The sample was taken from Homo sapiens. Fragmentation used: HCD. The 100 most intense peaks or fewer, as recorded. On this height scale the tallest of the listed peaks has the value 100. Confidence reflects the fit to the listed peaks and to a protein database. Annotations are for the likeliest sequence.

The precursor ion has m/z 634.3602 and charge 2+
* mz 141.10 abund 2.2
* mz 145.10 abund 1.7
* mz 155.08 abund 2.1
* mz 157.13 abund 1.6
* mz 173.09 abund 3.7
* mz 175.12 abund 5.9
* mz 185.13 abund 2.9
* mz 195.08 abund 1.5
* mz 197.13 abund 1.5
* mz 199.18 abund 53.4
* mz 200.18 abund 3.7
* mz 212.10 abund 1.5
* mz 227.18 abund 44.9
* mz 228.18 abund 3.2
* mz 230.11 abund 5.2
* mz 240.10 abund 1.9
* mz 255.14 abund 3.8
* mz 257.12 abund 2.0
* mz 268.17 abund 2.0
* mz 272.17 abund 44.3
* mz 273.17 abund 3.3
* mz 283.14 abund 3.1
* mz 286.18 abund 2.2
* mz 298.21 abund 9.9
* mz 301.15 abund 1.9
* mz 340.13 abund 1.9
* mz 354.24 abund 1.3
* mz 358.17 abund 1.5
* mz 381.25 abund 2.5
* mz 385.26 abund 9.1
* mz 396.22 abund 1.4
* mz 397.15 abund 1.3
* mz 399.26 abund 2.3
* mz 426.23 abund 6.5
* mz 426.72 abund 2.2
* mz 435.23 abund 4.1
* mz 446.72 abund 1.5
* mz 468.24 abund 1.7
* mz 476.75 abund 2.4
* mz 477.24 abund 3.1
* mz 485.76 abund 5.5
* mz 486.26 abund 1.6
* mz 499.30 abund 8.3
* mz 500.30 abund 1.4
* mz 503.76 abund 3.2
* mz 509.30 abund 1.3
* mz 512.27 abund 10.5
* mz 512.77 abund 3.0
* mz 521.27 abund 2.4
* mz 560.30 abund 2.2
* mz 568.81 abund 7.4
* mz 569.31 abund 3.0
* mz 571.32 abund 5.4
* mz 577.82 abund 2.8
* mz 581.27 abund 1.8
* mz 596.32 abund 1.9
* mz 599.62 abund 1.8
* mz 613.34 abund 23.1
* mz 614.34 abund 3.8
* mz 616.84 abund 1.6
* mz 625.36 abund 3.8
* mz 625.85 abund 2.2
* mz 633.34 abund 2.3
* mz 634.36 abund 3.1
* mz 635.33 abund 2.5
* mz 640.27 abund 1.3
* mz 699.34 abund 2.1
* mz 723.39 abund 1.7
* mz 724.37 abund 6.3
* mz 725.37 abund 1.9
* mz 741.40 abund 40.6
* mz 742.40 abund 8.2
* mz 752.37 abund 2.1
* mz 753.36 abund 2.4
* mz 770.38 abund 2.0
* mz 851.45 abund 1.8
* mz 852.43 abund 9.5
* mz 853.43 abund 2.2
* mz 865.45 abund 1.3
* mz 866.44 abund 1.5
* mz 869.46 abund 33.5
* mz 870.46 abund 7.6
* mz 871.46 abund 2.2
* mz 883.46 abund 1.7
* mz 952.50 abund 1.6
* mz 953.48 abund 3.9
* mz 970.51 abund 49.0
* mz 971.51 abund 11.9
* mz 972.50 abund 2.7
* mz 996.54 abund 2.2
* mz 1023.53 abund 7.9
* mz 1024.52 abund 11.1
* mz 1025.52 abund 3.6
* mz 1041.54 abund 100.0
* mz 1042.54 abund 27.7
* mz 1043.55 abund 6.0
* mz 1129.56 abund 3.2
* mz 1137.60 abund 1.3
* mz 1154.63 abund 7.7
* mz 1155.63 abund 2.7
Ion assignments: y(1) 175.12 | y(2) 272.17 | y(3) 385.26 | y(4) 499.30 | y(5) 613.34 | y(6) 741.40 | y(7) 869.46 | y(7)^2 435.23 | y(8) 970.51 | y(8)^2 485.76 | y(9) 1041.54 | y(9)^2 521.27 | y(10) 1154.63 | y(10)^2 577.82 | b(2) 227.18 | b(3) 298.21 | b(4) 399.26 | b(8) 883.46 | b(9) 996.54 | y(2)-17 255.14 | y(5)-17 596.32 | y(6)-17 724.37 | y(7)-17 852.43 | y(8)-18 952.50 | y(8)-17 953.48 | y(8)-18^2 476.75 | y(8)-17^2 477.24 | y(9)-18 1023.53 | y(9)-17 1024.52 | y(9)-18^2 512.27 | y(10)-17 1137.60 | y(10)-18^2 568.81 | b(4)-18 381.25 | b(5)-18 509.30 | b(8)-18 865.45 | b(8)-17 866.44 | a(2) 199.18 | parent-18^2 625.36 | parent^2 634.36 | internal AT-28 145.10 | internal AT-18 155.08 | internal LA-28 157.13 | internal AT 173.09 | internal LA 185.13 | internal TQ-18 212.10 | internal TQ 230.11 | internal QQ 257.12 | internal LAT-18 268.17 | internal ATQ-18 283.14 | internal LAT 286.18 | internal ATQ 301.15 | internal TQQ 358.17 | a(2) 13C 200.18 | b(2) 13C 228.18 | y(2) 13C 273.17 | y(8)^2 13C 486.26 | y(4) 13C 500.30 | y(9)-18^2 13C 512.77 | y(10)-18^2 13C 569.31 | y(5) 13C 614.34 | y(6)-17 13C 725.37 | y(6) 13C 742.40 | y(7)-17 13C 853.43 | y(7) 13C 870.46 | y(7) 13C2 871.46 | y(8) 13C 971.51 | y(8) 13C2 972.50 | y(9)-17 13C 1025.52 | y(9) 13C 1042.54 | y(9) 13C2 1043.55 | y(10) 13C 1155.63
Candidate: ILATQQNNLPR (99%)
Modified residues: none | Chemical formula: C54H94N18O17 | Calculated mass: 1266.7044 Da | Mass error: +1.1 ppm | Cleavages seen: 10 of 10 | Source protein: Zeta-sarcoglycan (SGCZ, Q96LD1) | Protein's organism: Homo sapiens | Order not fixed by the main ion series: none